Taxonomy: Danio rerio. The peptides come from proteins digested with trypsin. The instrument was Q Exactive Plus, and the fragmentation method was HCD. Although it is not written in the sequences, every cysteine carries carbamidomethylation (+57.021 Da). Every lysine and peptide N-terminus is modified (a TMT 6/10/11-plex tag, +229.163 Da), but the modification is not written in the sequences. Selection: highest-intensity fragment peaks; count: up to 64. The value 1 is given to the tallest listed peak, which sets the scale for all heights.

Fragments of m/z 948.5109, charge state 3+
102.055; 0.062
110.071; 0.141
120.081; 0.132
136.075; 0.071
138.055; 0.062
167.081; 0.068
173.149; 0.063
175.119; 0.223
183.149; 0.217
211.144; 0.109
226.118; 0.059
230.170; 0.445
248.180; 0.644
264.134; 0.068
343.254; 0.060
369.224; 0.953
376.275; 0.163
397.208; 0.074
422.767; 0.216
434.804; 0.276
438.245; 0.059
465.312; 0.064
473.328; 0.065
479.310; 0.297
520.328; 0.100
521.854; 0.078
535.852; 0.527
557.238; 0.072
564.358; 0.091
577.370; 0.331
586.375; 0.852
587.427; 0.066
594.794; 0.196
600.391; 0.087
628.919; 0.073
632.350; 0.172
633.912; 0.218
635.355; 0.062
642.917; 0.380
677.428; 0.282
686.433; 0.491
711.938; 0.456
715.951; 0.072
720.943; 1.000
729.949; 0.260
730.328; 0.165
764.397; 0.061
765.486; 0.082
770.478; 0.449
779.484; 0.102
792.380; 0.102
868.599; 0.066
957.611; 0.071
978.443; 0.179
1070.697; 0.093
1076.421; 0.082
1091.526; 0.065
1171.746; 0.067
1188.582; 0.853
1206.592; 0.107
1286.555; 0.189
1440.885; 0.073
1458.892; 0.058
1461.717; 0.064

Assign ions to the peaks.
175.119 [y1], 369.224 [y3], 730.328 [y6], 1076.421 [y9], 1286.555 [y11], 587.427 [b1], 422.767 [b3++], 957.611 [b4], 479.310 [b4++], 1070.697 [b5], 535.852 [b5++], 1171.746 [b6], 586.375 [b6++], 642.917 [b7++], 686.433 [b8++], 1458.892 [b9], 729.949 [b9++], 779.484 [b10++], 438.245 [y4-H3PO4], 632.350 [y6-H3PO4], 792.380 [y7-H3PO4], 978.443 [y9-H3PO4], 1091.526 [y10-H3PO4], 1188.582 [y11-H3PO4], 594.794 [y11-H3PO4++], 1461.717 [y14-H3PO4], 577.370 [b6-H2O++], 633.912 [b7-H2O++], 677.428 [b8-H2O++], 1440.885 [b9-H2O], 720.943 [b9-H2O++], 770.478 [b10-H2O++], 183.149 [int(PL-CO)], 211.144 [int(PL)], 397.208 [int(PLGE)], 557.238 [int(PLGEC)], 102.055 [immonium E], 230.170 [cleaved tag]

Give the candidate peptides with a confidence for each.
KQELLTISSVPLGECPPS(ph)PPR
Estimated confidence: 0.99
Other candidates: none

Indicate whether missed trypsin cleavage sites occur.
The chain stayed uncut after K1, which makes 1.

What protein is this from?
Rap1 GTPase-activating protein 2a isoform X1 (rap1gap2a, A0A8M9QHA0), residues 41 to 61.

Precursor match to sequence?
Error in ppm: +1.4 (calculated m/z 948.5096).